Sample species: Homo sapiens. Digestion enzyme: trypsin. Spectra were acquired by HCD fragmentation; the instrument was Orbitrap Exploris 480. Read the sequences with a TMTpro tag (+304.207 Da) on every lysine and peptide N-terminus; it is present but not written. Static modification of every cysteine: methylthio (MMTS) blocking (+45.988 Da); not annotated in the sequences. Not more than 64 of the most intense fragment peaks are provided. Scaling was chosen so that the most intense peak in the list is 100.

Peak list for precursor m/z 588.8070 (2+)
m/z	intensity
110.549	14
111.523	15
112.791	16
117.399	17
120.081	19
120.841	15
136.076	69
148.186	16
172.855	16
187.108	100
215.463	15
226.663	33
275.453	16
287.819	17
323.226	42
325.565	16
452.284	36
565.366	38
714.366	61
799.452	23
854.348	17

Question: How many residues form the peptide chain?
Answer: 7 amino acid residues.

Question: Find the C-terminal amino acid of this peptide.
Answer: Alanine (A).

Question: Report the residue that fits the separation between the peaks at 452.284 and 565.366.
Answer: The gap equals 113.082 and corresponds to leucine or isoleucine (L/I), which has a residue mass of 113.084.

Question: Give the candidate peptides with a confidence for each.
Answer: FICIYPA (confidence 90%)

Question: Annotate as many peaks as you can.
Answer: 187.108 (y2+), 136.076 (immonium Y), 714.366 (b3+), 565.366 (b2+), 452.284 (b1+), 120.081 (immonium F)

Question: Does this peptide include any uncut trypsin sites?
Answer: None were missed.

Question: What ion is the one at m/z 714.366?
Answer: That's b3+ at m/z 714.366, in other words the first 3 residues (FIC), charge 1+.

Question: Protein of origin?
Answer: Signal recognition particle 19 kDa protein (SRP19, P09132), residues 15 to 21.

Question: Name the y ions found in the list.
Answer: y2.